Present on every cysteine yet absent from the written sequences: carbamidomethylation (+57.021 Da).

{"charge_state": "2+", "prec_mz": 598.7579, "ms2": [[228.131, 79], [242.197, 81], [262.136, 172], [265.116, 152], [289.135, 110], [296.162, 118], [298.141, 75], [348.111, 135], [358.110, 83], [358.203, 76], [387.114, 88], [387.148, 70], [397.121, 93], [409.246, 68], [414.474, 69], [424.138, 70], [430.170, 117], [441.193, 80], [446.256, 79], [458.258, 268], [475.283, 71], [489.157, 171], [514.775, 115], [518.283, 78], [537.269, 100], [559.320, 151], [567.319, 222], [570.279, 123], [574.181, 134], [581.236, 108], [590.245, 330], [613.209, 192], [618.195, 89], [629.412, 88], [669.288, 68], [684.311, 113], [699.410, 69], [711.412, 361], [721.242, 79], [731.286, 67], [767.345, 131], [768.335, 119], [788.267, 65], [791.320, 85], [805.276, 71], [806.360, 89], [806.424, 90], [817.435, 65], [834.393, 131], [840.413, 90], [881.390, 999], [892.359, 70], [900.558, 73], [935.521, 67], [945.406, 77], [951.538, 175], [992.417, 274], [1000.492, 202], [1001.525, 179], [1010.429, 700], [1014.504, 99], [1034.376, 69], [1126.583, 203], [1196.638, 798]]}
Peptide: WENCMTIDK 99%
Mods: only the fixed ones
Monoisotopic mass: 1195.5002 Da
Matched intensity: 34%
Stretches of unproven order: C4-M5, T6-I7, D8-K9
Identified fragments:
y7: 881.390
y8: 1010.429
precursor-NH3^2: 590.245
y8-H2O: 992.417
y4-H2O: 458.258
y2: 262.136
y6: 767.345
b3: 430.170
y7^2: 441.193
b5: 721.242
y3-NH3: 358.203
b6-NH3: 805.276

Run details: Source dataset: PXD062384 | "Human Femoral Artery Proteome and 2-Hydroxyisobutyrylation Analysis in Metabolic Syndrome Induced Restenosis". Sample organism: Homo sapiens. enzyme=trypsin. Spectra were acquired on timsTOF Pro. Multiply charged fragments may be listed at their singly charged m/z, since the data were charge-deconvoluted.